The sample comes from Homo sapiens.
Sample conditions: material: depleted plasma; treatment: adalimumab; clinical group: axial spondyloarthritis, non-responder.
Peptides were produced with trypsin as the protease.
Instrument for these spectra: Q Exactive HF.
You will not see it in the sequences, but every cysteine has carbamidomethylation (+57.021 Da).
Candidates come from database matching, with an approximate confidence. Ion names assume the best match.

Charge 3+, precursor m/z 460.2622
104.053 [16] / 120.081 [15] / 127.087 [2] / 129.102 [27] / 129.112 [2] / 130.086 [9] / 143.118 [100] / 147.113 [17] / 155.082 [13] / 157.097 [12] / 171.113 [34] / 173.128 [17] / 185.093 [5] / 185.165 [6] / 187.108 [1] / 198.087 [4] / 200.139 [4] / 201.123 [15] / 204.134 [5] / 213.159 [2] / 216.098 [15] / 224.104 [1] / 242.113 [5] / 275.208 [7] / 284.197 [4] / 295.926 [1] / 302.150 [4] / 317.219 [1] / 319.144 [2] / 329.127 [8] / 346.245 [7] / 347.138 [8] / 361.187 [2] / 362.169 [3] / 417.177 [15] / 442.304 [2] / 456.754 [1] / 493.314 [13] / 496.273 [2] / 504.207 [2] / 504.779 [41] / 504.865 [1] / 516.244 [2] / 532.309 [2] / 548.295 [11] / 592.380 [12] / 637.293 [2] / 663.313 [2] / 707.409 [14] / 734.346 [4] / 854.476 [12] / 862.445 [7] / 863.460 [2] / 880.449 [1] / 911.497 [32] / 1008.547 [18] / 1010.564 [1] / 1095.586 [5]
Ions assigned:
* 120.081 = F immonium
* 127.087 = PG-CO internal
* 129.102 = y1-H2O
* 130.086 = y1-NH3
* 143.118 = a2
* 147.113 = y1
* 155.082 = PG internal
* 157.097 = SP-CO internal
* 171.113 = b2
* 173.128 = IS-CO internal
* 185.093 = SP internal
* 185.165 = VI-CO internal
* 200.139 = AK internal
* 201.123 = IS internal
* 213.159 = VI internal
* 224.104 = SPG-H2O internal
* 242.113 = SPG internal
* 275.208 = y2
* 284.197 = b3
* 302.150 = PGF internal
* 346.245 = y3
* 362.169 = FDV internal
* 417.177 = PGFD internal
* 493.314 = y4
* 504.779 = y9 2+
* 516.244 = PGFDV internal
* 548.295 = y10 2+
* 592.380 = y5
* 663.313 = PGFDVF internal
* 707.409 = y6
* 854.476 = y7
* 911.497 = y8
* 1008.547 = y9
* 1095.586 = y10
Top candidate: AVISPGFDVFAKK
Assignment confidence: confident
PTMs: none | Chemical formula: C66H103N15O17 | Precursor mass error: -0.6 ppm | Matched intensity: 84% | Bond coverage: 11 of 12 | Protein: Complement C2 (C2, P06681) | Taxon: Homo sapiens | Precursor neutral mass: 1377.765 Da